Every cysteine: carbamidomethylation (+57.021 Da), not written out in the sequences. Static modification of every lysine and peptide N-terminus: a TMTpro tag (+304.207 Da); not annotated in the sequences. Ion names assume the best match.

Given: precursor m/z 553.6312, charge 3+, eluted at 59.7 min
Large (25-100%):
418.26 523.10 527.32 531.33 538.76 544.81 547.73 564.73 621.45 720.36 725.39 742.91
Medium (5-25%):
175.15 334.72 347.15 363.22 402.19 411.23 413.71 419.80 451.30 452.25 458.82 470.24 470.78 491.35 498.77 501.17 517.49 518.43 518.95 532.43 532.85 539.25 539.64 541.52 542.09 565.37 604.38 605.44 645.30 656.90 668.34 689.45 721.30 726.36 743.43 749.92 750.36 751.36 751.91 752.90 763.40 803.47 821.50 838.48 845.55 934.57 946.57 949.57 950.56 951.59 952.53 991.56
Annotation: 175.15 (y1 +R) | 347.15 (y3 +GD) | 418.26 (y4 +A) | 531.33 (y5 +L) | 668.34 (y6 +H) | 334.72 (y6^2) | 725.39 (y7 +G) | 363.22 (y7^2) | 838.48 (y8 +L) | 419.80 (y8^2) | 470.24 (y9^2 +T) | 491.35 (b2 +SV) | 605.44 (b3 +N) | 720.36 (b4 +D) | 821.50 (b5 +T) | 934.57 (b6 +L) | 991.56 (b7 +G) | 564.73 (b8^2 +H) | 621.45 (b9^2 +L) | 656.90 (b10^2 +A) | 742.91 (b12^2 +GD) | 803.47 (b5-H2O) | 458.82 (b6-H2O^2) | 547.73 (parent-H2O^3) | 721.30 (b4+i) | 726.36 (y7+i)
Match: SVNDTLGHLAGDR
Confidence: confident
Mods: only the fixed ones; Molecular formula: C63[13C]7H116N20[15N]2O24; Monoisotopic mass: 1657.8708 Da; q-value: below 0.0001; Order not fixed by the main ion series: S1-V2, G11-D12

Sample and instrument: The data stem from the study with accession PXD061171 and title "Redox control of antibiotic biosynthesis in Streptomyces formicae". This one is from Streptomyces formicae. The sample: material: whole-cell biomass; medium: SFM agar; time: 5 days growth. Cleavage enzyme: trypsin. Precursors were fragmented using CID; instrument: Orbitrap Eclipse. Fragment tolerance: 0.5 m/z.